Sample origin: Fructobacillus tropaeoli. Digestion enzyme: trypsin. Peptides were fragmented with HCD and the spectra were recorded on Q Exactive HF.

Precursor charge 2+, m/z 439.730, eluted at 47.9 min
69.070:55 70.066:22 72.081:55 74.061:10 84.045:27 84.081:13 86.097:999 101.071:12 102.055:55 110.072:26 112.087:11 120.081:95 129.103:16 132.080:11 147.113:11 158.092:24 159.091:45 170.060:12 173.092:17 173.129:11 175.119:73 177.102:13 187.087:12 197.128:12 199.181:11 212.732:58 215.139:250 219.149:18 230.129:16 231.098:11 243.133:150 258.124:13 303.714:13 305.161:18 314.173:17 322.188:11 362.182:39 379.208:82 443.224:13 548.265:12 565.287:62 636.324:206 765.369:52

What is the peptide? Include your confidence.
IEAWGFR, probability 0.99

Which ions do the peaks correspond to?
ion	m/z
y1	175.119
y2	322.188
y3	379.208
y4	565.287
y5	636.324
y6	765.369
b2	243.133
b3	314.173
y1-NH3	158.092
y2-NH3	305.161
y3-NH3	362.182
y4-NH3	548.265
a2	215.139
int. AW-CO	230.129
int. AW	258.124
immonium E-H2O	84.045
immonium L/I	86.097
immonium E	102.055
immonium R-NH3	112.087
immonium F	120.081
immonium W	159.091

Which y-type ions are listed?
y1, y2, y3, y4, y5 and y6.